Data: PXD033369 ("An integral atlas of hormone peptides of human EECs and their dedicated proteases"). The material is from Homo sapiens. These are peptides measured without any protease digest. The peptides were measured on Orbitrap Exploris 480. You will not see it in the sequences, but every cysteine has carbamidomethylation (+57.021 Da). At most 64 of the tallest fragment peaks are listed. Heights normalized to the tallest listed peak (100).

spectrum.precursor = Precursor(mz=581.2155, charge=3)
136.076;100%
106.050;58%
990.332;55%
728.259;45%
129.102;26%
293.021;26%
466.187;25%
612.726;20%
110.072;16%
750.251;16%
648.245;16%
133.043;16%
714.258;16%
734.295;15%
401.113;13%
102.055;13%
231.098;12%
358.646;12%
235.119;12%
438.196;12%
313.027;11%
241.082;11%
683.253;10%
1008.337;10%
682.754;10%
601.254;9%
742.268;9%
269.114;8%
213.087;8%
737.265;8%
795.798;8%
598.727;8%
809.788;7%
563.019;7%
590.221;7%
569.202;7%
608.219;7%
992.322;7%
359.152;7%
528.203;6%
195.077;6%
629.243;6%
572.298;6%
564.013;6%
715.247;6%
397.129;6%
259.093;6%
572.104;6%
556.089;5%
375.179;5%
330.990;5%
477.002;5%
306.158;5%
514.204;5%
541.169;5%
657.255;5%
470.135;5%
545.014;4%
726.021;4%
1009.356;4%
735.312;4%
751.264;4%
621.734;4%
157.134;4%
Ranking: {"EECCAKDDPHACYS": "high"}
Modifications: only the fixed ones
Elemental formula: C68H100N20O28S3
Monoisotopic mass: 1740.6178 Da
Error: +3.9 ppm
Share of listed intensity explained: 63%
Bonds covered: 6 of 13
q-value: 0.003
Taxon: Bos taurus
Neutral mass: 1740.625 Da
Ion assignments:
136.076;100% <imm. Y>
106.050;58% <y1>
990.332;55% <b8-18>
728.259;45% <b12-18^2>
129.102;26% <n/a>
293.021;26% <n/a>
466.187;25% <int(PHAC)>
612.726;20% <b10-18^2>
110.072;16% <imm. H>
750.251;16% <n/a>
648.245;16% <b11-18^2>
133.043;16% <imm. C(cam)>
714.258;16% <n/a>
734.295;15% <y6>
401.113;13% <b3-18>
102.055;13% <a1>
231.098;12% <a2>
358.646;12% <y6-18^2>
235.119;12% <int(PH)>
438.196;12% <n/a>
313.027;11% <n/a>
241.082;11% <b2-18>
683.253;10% <n/a>
1008.337;10% <b8>
682.754;10% <n/a>
601.254;9% <n/a>
742.268;9% <y12^2>
269.114;8% <y2>
213.087;8% <int(DP)>
737.265;8% <b12^2>
795.798;8% <n/a>
598.727;8% <n/a>
809.788;7% <b13-18^2>
563.019;7% <n/a>
590.221;7% <n/a>
569.202;7% <n/a>
608.219;7% <n/a>
992.322;7% <n/a>
359.152;7% <n/a>
528.203;6% <n/a>
195.077;6% <n/a>
629.243;6% <n/a>
572.298;6% <n/a>
564.013;6% <n/a>
715.247;6% <n/a>
397.129;6% <n/a>
259.093;6% <b2>
572.104;6% <n/a>
556.089;5% <n/a>
375.179;5% <n/a>
330.990;5% <n/a>
477.002;5% <n/a>
306.158;5% <int(PHA)>
514.204;5% <n/a>
541.169;5% <n/a>
657.255;5% <b11^2>
470.135;5% <n/a>
545.014;4% <n/a>
726.021;4% <n/a>
1009.356;4% <n/a>
735.312;4% <n/a>
751.264;4% <n/a>
621.734;4% <b10^2>
157.134;4% <n/a>